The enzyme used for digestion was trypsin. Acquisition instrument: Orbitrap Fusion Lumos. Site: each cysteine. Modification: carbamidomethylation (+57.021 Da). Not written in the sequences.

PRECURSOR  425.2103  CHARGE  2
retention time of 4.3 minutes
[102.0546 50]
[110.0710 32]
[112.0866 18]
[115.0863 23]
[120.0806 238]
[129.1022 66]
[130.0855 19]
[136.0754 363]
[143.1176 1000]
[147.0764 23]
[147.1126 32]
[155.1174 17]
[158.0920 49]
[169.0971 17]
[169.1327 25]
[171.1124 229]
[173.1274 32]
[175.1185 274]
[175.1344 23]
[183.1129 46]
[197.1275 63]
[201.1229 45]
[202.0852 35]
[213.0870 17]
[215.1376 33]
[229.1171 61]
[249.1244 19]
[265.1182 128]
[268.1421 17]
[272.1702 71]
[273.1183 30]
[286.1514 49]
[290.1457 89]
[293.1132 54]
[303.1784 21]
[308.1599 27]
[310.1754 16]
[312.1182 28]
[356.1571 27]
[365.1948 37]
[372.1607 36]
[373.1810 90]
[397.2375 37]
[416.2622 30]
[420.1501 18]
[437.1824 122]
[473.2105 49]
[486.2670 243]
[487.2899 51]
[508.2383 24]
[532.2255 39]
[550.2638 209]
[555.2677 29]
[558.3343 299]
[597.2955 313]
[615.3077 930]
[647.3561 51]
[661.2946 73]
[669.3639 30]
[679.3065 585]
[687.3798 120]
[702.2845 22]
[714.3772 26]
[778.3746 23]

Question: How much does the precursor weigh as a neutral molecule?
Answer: From (m/z − 1.00728) × 2 we get 848.406 Da.

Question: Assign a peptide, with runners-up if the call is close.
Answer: AVELM(+15.99)DR
Estimated confidence: 0.99

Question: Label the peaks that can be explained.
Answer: 143.1176 (a2), 615.3077 (y5-CH4SO), 679.3065 (y5), 175.1185 (y1), 486.2670 (y4-CH4SO), 171.1124 (b2), 550.2638 (y4), 437.1824 (y3), 373.1810 (y3-CH4SO), 290.1457 (y2), 661.2946 (y5-H2O), 102.0546 (immonium E), 158.0920 (y1-NH3), 273.1183 (y2-NH3), 714.3772 (y6-CH4SO), 778.3746 (y6), 112.0866 (immonium R-NH3), 420.1501 (y3-NH3)

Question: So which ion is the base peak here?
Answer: m/z 143.1176 is due to a2, that is, the first 2 residues (AV), charge 1+, minus CO.

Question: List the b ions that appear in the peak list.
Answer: b2.

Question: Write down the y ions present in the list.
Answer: y1, y2, y3, y4, y5 and y6.

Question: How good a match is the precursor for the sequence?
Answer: The m/z should be 425.2104 in theory, so the error is -0.2 ppm.